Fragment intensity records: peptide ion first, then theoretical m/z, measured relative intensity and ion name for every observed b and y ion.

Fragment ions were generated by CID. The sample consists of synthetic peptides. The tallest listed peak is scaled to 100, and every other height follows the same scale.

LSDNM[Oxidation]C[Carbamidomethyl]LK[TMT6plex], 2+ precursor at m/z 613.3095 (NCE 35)
(201.123,2) [b2]
(316.150,1) [b3]
(376.276,100) [y1]
(398.717,12) [y4(2+)]
(430.193,6) [b4]
(455.738,18) [y5(2+)]
(489.360,38) [y2]
(513.252,42) [y6(2+)]
(556.768,29) [y7(2+)]
(577.229,22) [b5]
(649.390,56) [y3]
(737.259,7) [b6]
(796.426,15) [y4]
(850.343,15) [b7]
(910.469,5) [y5]
(1025.496,5) [y6]

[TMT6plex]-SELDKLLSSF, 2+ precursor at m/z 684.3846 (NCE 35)
(253.118,12) [y2]
(340.150,21) [y3]
(401.729,2) [b5(2+)]
(446.245,2) [b2]
(453.234,11) [y4]
(458.271,20) [b6(2+)]
(514.813,59) [b7(2+)]
(526.287,1) [y9(2+)]
(558.329,32) [b8(2+)]
(559.329,42) [b3]
(566.318,15) [y5]
(601.845,36) [b9(2+)]
(802.451,22) [b5]
(915.535,43) [b6]
(1028.619,100) [b7]
(1115.651,27) [b8]

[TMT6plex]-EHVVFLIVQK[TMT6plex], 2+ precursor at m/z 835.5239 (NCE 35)
(359.213,24) [b1]
(376.276,50) [y1]
(421.242,4) [b5(2+)]
(477.784,5) [b6(2+)]
(488.823,3) [y6(2+)]
(496.272,44) [b2]
(504.334,42) [y2]
(534.326,1) [b7(2+)]
(587.892,1) [y8(2+)]
(595.340,74) [b3]
(603.403,74) [y3]
(647.890,3) [b9(2+)]
(656.421,4) [y9(2+)]
(694.409,73) [b4]
(716.487,54) [y4]
(829.571,11) [y5]
(841.477,27) [b5]
(954.561,54) [b6]
(976.639,87) [y6]
(1067.645,58) [b7]
(1075.708,100) [y7]
(1166.714,32) [b8]
(1174.776,29) [y8]
(1294.772,23) [b9]
(1311.835,31) [y9]